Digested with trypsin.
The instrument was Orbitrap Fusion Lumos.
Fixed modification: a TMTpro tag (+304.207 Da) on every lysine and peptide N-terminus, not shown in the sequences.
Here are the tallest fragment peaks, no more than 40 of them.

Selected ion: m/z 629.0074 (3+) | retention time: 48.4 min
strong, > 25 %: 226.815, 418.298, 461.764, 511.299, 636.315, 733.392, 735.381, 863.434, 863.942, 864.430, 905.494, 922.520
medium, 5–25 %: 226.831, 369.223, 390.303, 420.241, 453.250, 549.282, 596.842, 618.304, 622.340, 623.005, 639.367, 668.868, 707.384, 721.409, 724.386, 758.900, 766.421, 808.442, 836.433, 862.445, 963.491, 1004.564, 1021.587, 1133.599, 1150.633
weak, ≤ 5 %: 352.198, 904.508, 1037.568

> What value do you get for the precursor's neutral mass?
M = (m/z − 1.00728) × 3 = 1884.000 Da.

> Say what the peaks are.
y3 at 369.223; y6 at 639.367; y9 at 922.520; y9++ at 461.764; y10 at 1021.587; y10++ at 511.299; y11 at 1150.633; y13++ at 668.868; y14++ at 733.392; b1 at 420.241; b2 at 549.282; b3 at 636.315; b4 at 735.381; b5 at 864.430; b6 at 963.491; b12++ at 758.900; y3-NH3 at 352.198; y6-NH3 at 622.340; y7-NH3 at 721.409; y8-NH3 at 808.442; y9-H2O at 904.508; y9-NH3 at 905.494; y9-NH3++ at 453.250; y10-NH3 at 1004.564; y11-NH3 at 1133.599; y14-H2O++ at 724.386; b3-H2O at 618.304; a4 at 707.384; a5 at 836.433; precursor-H2O+++ at 623.005

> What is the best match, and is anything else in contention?
1) DESVEVPSVGGRPPR (99%)

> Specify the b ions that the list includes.
b1, b2, b3, b4, b5, b6 and b12.

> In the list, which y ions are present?
y3, y6, y9, y10, y11, y13 and y14.